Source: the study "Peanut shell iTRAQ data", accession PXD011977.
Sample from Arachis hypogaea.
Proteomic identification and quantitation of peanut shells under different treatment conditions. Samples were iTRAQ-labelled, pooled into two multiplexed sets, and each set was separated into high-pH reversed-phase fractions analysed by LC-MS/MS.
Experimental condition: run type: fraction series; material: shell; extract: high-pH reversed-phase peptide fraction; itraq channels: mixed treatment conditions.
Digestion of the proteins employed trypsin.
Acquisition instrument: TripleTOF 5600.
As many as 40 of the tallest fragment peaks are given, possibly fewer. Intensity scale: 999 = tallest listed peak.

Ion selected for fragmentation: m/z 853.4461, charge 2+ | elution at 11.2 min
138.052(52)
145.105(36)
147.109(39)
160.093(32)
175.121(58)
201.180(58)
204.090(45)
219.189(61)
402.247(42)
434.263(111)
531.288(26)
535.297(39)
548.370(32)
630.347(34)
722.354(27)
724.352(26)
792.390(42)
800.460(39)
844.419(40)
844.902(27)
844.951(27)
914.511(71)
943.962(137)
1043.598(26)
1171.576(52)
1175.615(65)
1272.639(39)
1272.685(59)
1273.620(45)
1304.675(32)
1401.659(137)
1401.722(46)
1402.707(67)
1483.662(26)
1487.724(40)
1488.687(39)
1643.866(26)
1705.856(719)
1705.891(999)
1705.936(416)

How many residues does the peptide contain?
Number of residues: 12.

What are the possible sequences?
[+304.2054]-ETQENAVVELNR (very strong, 99%)

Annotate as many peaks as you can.
175.121 y1; 402.247 y3; 434.263 b1; 531.288 y4; 535.297 b2; 630.347 y5; 792.390 b4; 800.460 y7; 844.951 prec-NH3^2; 914.511 y8; 1175.615 b8; 1272.639 y11; 1304.675 b9; 1705.891 prec

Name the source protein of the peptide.
U-box domain-containing protein (Ahy_A10g047108, A0A445B1P5), residues 727 to 738 (other genes whose proteins hold it: 1).

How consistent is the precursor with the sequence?
Against the calculated m/z of 853.4547, the error is -10.1 ppm.

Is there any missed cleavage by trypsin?
None.

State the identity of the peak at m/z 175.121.
The identity of the m/z 175.121 peak is y1: the last residue (R), charge 1+.